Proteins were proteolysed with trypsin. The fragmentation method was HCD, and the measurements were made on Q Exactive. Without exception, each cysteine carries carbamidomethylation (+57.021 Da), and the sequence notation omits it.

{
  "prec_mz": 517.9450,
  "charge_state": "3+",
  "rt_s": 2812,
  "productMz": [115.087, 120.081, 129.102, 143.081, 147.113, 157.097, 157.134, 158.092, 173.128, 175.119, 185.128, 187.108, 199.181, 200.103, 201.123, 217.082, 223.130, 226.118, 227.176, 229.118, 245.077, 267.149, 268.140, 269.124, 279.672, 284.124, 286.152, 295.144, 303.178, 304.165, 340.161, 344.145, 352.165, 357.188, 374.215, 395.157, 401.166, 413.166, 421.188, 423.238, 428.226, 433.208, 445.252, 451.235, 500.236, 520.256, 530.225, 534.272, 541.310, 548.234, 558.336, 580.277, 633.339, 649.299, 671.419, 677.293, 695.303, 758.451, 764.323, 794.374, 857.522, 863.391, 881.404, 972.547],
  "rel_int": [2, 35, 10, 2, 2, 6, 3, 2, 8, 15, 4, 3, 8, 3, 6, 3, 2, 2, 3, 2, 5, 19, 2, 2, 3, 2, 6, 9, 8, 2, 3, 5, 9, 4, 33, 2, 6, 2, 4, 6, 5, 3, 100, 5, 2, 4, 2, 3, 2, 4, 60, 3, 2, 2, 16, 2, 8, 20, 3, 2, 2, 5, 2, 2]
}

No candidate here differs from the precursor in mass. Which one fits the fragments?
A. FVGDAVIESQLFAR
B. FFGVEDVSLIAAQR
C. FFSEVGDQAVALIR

B.

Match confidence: 99%
Explained peaks: 175.119 y1, 303.178 y2, 374.215 y3, 445.252 y4, 223.130 y4++, 558.336 y5, 279.672 y5++, 671.419 y6, 758.451 y7, 857.522 y8, 972.547 y9, 295.144 b2, 352.165 b3, 451.235 b4, 580.277 b5, 695.303 b6, 794.374 b7, 881.404 b8, 158.092 y1-NH3, 286.152 y2-NH3, 357.188 y3-NH3, 428.226 y4-NH3, 541.310 y5-NH3, 677.293 b6-H2O, 863.391 b8-H2O, 267.149 a2, 423.238 a4, 115.087 int. AA-CO, 129.102 int. GV-CO, 143.081 int. AA, 157.097 int. GV, 157.134 int. IA-CO, 173.128 int. SL-CO, 185.128 int. IA, 187.108 int. VS, 199.181 int. LI-CO, 200.103 int. AQ, 201.123 int. SL, 217.082 int. ED-CO, 227.176 int. LI, 229.118 int. VE, 245.077 int. ED, 304.165 int. FGV, 344.145 int. VED, 401.166 int. GVED, 433.208 int. FGVE, 120.081 immonium F